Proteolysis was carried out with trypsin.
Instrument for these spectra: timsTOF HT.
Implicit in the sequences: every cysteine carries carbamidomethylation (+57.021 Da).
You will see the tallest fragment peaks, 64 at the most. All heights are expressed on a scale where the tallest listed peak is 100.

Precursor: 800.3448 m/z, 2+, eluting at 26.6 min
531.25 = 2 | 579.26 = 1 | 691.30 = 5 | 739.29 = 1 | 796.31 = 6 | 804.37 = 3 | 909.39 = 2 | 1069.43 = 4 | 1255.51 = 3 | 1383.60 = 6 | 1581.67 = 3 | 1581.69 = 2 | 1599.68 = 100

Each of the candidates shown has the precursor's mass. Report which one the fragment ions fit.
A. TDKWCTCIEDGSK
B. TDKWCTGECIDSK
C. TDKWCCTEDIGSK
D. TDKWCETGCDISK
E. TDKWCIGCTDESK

E

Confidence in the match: firm
Peak labels: 531.25 b4, 579.26 y5, 739.29 y6, 796.31 y7, 804.37 b6, 909.39 y8, 1069.43 y9, 1255.51 y10, 1383.60 y11, 1599.68 prec